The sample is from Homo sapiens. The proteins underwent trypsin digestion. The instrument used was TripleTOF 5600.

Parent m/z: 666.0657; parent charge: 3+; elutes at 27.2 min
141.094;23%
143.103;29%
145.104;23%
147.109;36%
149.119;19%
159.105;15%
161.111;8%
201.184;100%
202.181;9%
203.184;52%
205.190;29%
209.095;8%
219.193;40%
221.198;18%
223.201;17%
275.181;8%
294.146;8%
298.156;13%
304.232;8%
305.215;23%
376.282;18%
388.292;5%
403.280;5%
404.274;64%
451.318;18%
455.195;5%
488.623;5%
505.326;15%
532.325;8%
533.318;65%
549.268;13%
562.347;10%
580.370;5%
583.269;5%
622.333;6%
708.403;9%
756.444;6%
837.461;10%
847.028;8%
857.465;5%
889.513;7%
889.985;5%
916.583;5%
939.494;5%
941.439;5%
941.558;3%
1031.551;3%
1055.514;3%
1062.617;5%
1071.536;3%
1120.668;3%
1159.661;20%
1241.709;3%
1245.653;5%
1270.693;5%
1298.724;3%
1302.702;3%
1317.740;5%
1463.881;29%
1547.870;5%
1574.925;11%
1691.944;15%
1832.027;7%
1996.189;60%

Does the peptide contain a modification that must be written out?
Yes, record an iTRAQ 8-plex tag on the N-terminus, an iTRAQ 8-plex tag on K5 and an iTRAQ 8-plex tag on K9.

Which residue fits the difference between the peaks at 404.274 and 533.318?
The match is glutamate (E): gap 129.044, residue mass 129.043.

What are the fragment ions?
451.318 y1 +K[iTRAQ8plex], 837.461 y4 +EEQ, 1463.881 y7 +PPK[iTRAQ8plex], 488.623 y7^3, 404.274 b1 +[iTRAQ8plex]-V, 533.318 b2 +E, 580.370 b5^2 +PPK[iTRAQ8plex], 562.347 y2-NH3, 1574.925 y8-H2O, 376.282 a1, 505.326 a2, 1996.189 parent

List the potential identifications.
1. [iTRAQ8plex]-VEPPK[iTRAQ8plex]EEQK[iTRAQ8plex] - 95%